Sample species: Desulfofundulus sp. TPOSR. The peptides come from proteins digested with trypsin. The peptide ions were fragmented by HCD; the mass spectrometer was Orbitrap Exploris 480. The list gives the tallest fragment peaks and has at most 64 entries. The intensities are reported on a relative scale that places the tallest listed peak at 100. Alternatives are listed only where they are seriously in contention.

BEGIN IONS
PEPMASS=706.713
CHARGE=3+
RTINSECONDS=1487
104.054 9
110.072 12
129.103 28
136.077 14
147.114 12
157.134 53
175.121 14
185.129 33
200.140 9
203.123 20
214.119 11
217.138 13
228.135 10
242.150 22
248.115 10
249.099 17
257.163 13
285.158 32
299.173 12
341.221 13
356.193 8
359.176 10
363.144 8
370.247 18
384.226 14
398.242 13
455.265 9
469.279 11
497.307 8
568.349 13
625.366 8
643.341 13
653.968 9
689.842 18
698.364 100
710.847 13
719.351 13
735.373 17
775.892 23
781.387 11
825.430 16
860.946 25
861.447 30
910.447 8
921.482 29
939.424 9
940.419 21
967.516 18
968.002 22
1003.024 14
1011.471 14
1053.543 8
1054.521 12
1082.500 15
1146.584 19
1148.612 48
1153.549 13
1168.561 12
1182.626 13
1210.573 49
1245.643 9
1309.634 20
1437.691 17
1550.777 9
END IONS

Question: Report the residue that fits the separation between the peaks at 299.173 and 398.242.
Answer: Here the gap is 99.069, a match for valine (V) with its residue mass of 99.068.

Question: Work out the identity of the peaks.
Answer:
M immonium 104.054
y1-H2O 129.103
y1 147.114
a2 157.134
b2 185.129
internal GGV 214.119
internal GVA 228.135
b3 242.150
internal QVG 285.158
b4 299.173
internal VIQ 341.221
internal QVGA 356.193
a5 370.247
b5 398.242
b6 469.279
b7 568.349
y13-NH3^2 710.847
y13^2 719.351
y14^2 775.892
y6 781.387
y15^2 825.430
y16^2 860.946
y16^2 iso1 861.447
y19^2 967.516
y20^2 1003.024
y8 1011.471
y9 1082.500
y10 1153.549
y11 1210.573
y12-CH4SO 1245.643
y12 1309.634
y13 1437.691
y14 1550.777

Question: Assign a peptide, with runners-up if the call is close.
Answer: LAGGVAVIQVGAATETEM[Oxidation]KEK
Posterior probability: 99%

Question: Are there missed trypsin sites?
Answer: The sequence shows 1: after K19.

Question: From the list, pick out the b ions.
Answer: b2, b3, b4, b5, b6 and b7.

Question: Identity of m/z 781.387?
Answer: The annotation at m/z 781.387 is y6, which stands for the last 6 residues (TEMKEK), charge 1+.

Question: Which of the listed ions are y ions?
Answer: y1, y6, y8, y9, y10, y11, y12, y13, y14, y15, y16, y19 and y20.